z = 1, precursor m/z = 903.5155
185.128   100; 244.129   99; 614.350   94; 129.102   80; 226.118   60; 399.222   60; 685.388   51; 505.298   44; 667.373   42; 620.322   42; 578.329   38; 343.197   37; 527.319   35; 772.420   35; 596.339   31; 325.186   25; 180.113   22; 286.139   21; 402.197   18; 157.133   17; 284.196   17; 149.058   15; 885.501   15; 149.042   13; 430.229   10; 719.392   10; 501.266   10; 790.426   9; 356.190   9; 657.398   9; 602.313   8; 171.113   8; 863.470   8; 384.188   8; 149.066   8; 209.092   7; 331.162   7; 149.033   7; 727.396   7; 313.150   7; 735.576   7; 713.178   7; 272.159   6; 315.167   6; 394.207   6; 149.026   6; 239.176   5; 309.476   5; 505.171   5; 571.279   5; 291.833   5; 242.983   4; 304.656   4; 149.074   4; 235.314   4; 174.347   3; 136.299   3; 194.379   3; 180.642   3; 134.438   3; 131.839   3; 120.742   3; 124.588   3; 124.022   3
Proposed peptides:
1) LAVDKSASL: 99%
PTMs: none
Formula: C39H70N10O14
Calculated mass: 902.5073 Da
Error: +1.0 ppm
Cleavages seen: 8 of 8
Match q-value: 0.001
Organism: Homo sapiens
Measured neutral mass: 902.508 Da
Assigned peaks:
185.128   100 = b2; 244.129   99 = internal DK; 614.350   94 = b6; 129.102   80 = unknown; 226.118   60 = unknown; 399.222   60 = b4; 685.388   51 = b7; 505.298   44 = y5; 667.373   42 = b7-H2O; 620.322   42 = y6; 578.329   38 = unknown; 343.197   37 = internal VDK; 527.319   35 = b5; 772.420   35 = b8; 596.339   31 = b6-H2O; 325.186   25 = unknown; 180.113   22 = unknown; 286.139   21 = internal AVD; 402.197   18 = internal DKSA; 157.133   17 = a2; 284.196   17 = b3; 149.058   15 = unknown; 885.501   15 = p-H2O; 149.042   13 = unknown; 430.229   10 = internal VDKS; 719.392   10 = y7; 501.266   10 = unknown; 790.426   9 = y8; 356.190   9 = unknown; 657.398   9 = unknown; 602.313   8 = y6-H2O; 171.113   8 = internal AV; 863.470   8 = unknown; 384.188   8 = unknown; 149.066   8 = unknown; 209.092   7 = unknown; 331.162   7 = internal DKS; 149.033   7 = unknown; 727.396   7 = unknown; 313.150   7 = internal DKS-H2O; 735.576   7 = unknown; 713.178   7 = unknown; 272.159   6 = y3-H2O; 315.167   6 = unknown; 394.207   6 = unknown; 149.026   6 = unknown; 239.176   5 = unknown; 309.476   5 = unknown; 505.171   5 = unknown; 571.279   5 = unknown; 291.833   5 = unknown; 242.983   4 = unknown; 304.656   4 = unknown; 149.074   4 = unknown; 235.314   4 = unknown; 174.347   3 = unknown; 136.299   3 = unknown; 194.379   3 = unknown; 180.642   3 = unknown; 134.438   3 = unknown; 131.839   3 = unknown; 120.742   3 = unknown; 124.588   3 = unknown; 124.022   3 = unknown

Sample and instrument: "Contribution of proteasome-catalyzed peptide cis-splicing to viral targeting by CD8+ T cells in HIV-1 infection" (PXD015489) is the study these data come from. Source species: Homo sapiens. The sample: strain: CD4.221 HLA-C*03:03 transfectant; material: B cell line cells; treatment: HIV-1 NL4-3 infection; extract: HLA class I-bound peptides (W6/32 immunoprecipitation). There was no protease digestion in this experiment. Instrument | Orbitrap Fusion Lumos.